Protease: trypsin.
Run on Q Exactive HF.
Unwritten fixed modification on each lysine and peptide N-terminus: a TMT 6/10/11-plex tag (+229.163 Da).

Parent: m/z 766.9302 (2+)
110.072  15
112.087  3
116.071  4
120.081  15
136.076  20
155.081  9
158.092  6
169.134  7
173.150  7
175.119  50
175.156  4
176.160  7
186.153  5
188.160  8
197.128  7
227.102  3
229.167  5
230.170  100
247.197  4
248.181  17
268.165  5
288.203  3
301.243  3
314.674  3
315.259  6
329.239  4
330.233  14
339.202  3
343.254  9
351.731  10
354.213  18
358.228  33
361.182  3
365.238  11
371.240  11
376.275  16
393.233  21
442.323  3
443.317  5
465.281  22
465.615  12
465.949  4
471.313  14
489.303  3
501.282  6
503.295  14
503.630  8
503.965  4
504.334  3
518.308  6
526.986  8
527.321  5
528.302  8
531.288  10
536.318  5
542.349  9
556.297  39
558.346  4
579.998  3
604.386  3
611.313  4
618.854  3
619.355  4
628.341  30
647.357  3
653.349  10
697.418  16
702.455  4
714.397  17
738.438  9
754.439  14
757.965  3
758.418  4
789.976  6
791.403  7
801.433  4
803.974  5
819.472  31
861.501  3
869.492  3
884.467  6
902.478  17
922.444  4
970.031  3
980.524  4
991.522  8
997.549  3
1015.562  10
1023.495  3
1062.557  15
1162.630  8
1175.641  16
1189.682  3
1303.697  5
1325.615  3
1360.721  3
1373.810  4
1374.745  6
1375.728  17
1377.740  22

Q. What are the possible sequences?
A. QLAGDSTIFPVR 0.99

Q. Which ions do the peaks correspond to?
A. [(112.087, "imm. R-NH3"), (120.081, "imm. F"), (158.092, "y1-NH3"), (175.119, "y1"), (230.170, "tag ion"), (330.233, "a1"), (354.213, "y3-NH3"), (358.228, "b1"), (371.240, "y3"), (443.317, "a2"), (471.313, "b2"), (501.282, "y4-NH3"), (518.308, "y4"), (542.349, "b3"), (714.397, "b5"), (758.418, "precursor-NH3^2+"), (801.433, "b6"), (819.472, "y7"), (884.467, "b7-H2O"), (902.478, "b7"), (991.522, "y9"), (997.549, "b8-H2O"), (1015.562, "b8"), (1062.557, "y10"), (1162.630, "b9"), (1175.641, "y11")]

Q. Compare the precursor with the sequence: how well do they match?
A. m/z calculated: 766.9353. Resulting error: -6.7 ppm.

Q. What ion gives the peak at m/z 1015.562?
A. The peak at m/z 1015.562 is b8: the first 8 residues (QLAGDSTI), charge 1+.

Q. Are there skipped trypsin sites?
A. None present.